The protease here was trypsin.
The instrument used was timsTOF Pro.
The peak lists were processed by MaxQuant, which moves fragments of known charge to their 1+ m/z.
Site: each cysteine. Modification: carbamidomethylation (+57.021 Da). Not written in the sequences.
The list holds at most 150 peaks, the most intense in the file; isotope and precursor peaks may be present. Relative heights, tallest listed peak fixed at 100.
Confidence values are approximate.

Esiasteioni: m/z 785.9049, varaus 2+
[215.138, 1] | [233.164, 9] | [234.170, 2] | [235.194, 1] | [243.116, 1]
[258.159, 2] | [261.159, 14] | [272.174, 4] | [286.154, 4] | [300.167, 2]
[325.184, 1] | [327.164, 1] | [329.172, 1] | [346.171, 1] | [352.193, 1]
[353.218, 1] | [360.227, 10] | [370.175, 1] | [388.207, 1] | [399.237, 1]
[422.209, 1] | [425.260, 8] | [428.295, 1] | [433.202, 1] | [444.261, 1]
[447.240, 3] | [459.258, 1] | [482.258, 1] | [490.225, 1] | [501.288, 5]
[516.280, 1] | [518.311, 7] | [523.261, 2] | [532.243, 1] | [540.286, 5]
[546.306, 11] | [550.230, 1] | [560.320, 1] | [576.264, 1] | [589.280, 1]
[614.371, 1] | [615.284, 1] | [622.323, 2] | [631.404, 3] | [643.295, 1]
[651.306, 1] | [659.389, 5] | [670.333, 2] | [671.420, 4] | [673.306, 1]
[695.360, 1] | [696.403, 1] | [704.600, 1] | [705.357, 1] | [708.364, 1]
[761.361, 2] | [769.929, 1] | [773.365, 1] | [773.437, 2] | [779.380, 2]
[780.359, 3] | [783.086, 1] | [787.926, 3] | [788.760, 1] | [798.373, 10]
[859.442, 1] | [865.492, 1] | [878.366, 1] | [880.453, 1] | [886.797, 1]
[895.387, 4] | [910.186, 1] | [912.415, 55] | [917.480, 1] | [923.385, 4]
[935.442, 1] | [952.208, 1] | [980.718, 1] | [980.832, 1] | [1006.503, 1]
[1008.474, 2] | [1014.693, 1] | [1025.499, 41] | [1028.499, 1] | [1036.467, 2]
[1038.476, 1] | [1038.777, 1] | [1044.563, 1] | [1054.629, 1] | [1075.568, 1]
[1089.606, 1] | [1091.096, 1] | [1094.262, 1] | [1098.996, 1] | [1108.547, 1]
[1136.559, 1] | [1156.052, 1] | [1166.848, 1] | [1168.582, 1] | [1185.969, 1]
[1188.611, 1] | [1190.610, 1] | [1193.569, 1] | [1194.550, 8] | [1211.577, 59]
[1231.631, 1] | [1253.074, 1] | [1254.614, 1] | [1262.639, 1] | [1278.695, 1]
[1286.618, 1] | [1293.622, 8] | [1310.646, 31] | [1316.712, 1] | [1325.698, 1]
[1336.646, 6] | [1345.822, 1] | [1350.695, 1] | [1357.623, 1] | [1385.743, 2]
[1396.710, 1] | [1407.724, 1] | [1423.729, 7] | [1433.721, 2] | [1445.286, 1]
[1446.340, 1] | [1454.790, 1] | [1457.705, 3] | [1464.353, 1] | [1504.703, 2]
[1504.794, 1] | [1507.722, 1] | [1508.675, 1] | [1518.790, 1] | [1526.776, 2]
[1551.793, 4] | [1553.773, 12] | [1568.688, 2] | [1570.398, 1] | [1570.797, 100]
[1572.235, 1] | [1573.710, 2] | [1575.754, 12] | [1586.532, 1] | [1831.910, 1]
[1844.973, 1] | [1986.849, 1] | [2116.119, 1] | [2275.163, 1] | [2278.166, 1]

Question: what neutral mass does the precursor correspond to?
A neutral mass of 1569.795 Da follows from (m/z − 1.00728) × 2.

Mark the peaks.
425.260 (y3); 540.286 (y4); 798.373 (y6); 912.415 (y7); 1025.499 (y8); 1211.577 (y9); 1310.646 (y10); 1423.729 (y11); 261.159 (b2); 360.227 (b3); 546.306 (b4); 659.389 (b5); 773.437 (b6); 523.261 (y4-NH3); 780.359 (y6-H2O); 895.387 (y7-NH3); 1008.474 (y8-NH3); 1193.569 (y9-H2O); 1194.550 (y9-NH3); 1293.622 (y10-NH3); 233.164 (a2); 518.311 (a4); 1570.797 (prec); 258.159 (internal VW-CO); 286.154 (internal VW); 399.237 (internal LVW)

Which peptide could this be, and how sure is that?
FLVWINEEDHLR
P(correct): 0.99

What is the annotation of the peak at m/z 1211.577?
m/z 1211.577 is labelled y9, which refers to the last 9 residues (WINEEDHLR), charge 1+.